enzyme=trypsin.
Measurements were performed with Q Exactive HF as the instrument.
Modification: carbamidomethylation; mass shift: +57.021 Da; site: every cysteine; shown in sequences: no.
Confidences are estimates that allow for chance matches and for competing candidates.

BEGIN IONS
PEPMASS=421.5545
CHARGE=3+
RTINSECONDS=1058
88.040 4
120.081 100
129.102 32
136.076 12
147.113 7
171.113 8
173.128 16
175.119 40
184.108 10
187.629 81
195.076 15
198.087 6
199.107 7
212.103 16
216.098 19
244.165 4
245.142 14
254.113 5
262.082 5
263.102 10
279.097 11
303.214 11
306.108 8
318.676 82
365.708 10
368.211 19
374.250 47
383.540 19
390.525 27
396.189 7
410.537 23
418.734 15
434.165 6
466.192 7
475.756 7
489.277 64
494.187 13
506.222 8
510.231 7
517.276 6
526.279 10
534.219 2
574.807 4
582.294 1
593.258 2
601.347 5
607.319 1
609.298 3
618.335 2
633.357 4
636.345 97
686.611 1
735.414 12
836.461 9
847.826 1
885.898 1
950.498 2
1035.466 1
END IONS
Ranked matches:
  NPTNTVFDAKR 0.99
Mods: none
Molecular formula: C54H87N17O18
Mass error: +0.1 ppm
Backbone bonds with an ion: 10 of 10
Precursor neutral mass: 1261.642 Da
Residues whose order the peaks leave open: none
Interpreted peaks: 88.04 D immonium, 120.08 F immonium, 171.11 internal PT-CO, 175.12 y1, 184.11 a2, 187.63 y3^2+, 195.08 b2-NH3, 198.09 internal TN-H2O, 199.11 internal PT, 212.10 b2, 216.10 internal TN, 245.14 y4^2+, 263.10 internal FD, 303.21 y2, 318.68 y5^2+, 368.21 y6^2+, 374.25 y3, 383.54 y10^3+, 418.73 y7^2+, 475.76 y8^2+, 489.28 y4, 510.23 b5-H2O, 517.28 y9-H2O^2+, 526.28 y9^2+, 574.81 y10^2+, 609.30 b6-H2O, 618.34 y5-H2O, 636.35 y5, 735.41 y6, 836.46 y7, 950.50 y8